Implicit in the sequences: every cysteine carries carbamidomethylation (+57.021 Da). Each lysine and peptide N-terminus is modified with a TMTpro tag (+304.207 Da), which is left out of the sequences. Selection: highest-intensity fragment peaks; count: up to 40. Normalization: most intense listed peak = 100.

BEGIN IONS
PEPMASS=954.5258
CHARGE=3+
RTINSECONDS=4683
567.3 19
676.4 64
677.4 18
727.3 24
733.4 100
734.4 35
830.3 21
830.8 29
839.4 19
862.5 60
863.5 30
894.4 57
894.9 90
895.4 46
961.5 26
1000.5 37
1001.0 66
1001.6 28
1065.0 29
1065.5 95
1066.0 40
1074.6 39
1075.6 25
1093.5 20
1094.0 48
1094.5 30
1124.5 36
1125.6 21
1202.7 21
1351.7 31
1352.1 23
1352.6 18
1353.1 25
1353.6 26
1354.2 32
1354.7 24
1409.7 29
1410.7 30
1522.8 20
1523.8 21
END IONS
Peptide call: YVVQNTDIGDLHQIVEGPAGK
Assignment confidence: 99%
Mods: only the fixed ones
Formula: C115[13C]14H207N29[15N]4O39
Intensity explained: 63%
Source protein: Hydrogenase expression protein HypF (KY5_5548, A0A291QGB9)
Organism: Streptomyces formicae
Explained peaks: 676.4 -> y4 | 733.4 -> y5 | 862.5 -> y6 | 961.5 -> y7 | 1074.6 -> y8 | 1202.7 -> y9 | 567.3 -> b2 | 1124.5 -> b7 | 1409.7 -> b10 | 1522.8 -> b11 | 830.8 -> b12^2 | 894.9 -> b13^2 | 1001.0 -> b15^2 | 1065.5 -> b16^2 | 1094.0 -> b17^2 | 677.4 -> y4 M+1 | 734.4 -> y5 M+1 | 863.5 -> y6 M+1 | 1075.6 -> y8 M+1 | 1125.6 -> b7 M+1 | 1410.7 -> b10 M+1 | 1523.8 -> b11 M+1

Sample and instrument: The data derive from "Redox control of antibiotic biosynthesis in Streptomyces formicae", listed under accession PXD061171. The sample is from Streptomyces formicae. Recorded for this sample: material: whole-cell biomass; medium: SFM agar; time: 5 days growth. Protease for the digest: trypsin. Instrument = Orbitrap Eclipse; fragmentation = CID. Expect fragment mass errors of up to 0.5 m/z.